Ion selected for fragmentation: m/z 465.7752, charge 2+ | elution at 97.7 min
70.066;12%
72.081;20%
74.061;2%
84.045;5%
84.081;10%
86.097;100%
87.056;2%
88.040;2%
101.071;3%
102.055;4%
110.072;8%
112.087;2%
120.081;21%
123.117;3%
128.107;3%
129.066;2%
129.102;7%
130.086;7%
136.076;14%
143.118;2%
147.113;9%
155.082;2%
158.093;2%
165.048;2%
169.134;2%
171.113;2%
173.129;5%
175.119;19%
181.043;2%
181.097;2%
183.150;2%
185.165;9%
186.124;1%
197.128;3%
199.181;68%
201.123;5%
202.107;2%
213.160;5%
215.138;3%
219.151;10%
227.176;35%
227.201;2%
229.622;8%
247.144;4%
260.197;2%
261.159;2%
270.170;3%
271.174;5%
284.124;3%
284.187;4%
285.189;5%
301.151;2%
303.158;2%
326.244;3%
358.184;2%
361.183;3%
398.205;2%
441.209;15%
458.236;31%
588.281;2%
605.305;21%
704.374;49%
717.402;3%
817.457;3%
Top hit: LIVFPGER (prob. 99%)
Chemical formula: C44H71N11O11 | Theoretical neutral mass: 929.5335 Da | Precursor mass error: +2.6 ppm | Explained intensity: 77% | Taxon: Caenorhabditis elegans | Neutral mass: 929.536 Da | Residues the ladder does not order: G6-E7
Interpreted peaks:
70.066;12% (imm. P)
72.081;20% (imm. V)
74.061;2% (none)
84.045;5% (imm. E-H2O)
84.081;10% (none)
86.097;100% (imm. L/I)
87.056;2% (none)
88.040;2% (none)
101.071;3% (none)
102.055;4% (imm. E)
110.072;8% (none)
112.087;2% (imm. R-NH3)
120.081;21% (imm. F)
123.117;3% (none)
128.107;3% (none)
129.066;2% (none)
129.102;7% (none)
130.086;7% (none)
136.076;14% (none)
143.118;2% (none)
147.113;9% (none)
155.082;2% (internal-PG)
158.093;2% (y1-NH3)
165.048;2% (none)
169.134;2% (none)
171.113;2% (none)
173.129;5% (none)
175.119;19% (y1)
181.043;2% (none)
181.097;2% (none)
183.150;2% (none)
185.165;9% (internal-IV-CO)
186.124;1% (none)
197.128;3% (none)
199.181;68% (a2)
201.123;5% (none)
202.107;2% (none)
213.160;5% (internal-IV)
215.138;3% (none)
219.151;10% (internal-VF-CO)
227.176;35% (b2)
227.201;2% (none)
229.622;8% (y4++)
247.144;4% (internal-VF)
260.197;2% (none)
261.159;2% (none)
270.170;3% (none)
271.174;5% (none)
284.124;3% (internal-PGE)
284.187;4% (none)
285.189;5% (none)
301.151;2% (none)
303.158;2% (y5++)
326.244;3% (b3)
358.184;2% (none)
361.183;3% (y3)
398.205;2% (none)
441.209;15% (y4-NH3)
458.236;31% (y4)
588.281;2% (y5-NH3)
605.305;21% (y5)
704.374;49% (y6)
717.402;3% (none)
817.457;3% (y7)

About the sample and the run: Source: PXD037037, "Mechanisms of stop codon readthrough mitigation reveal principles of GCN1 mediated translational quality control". Organisms in this study: Caenorhabditis elegans and Homo sapiens. Digestion of the proteins employed trypsin. The measurements used Q Exactive HF as the mass spectrometer and HCD for fragmentation.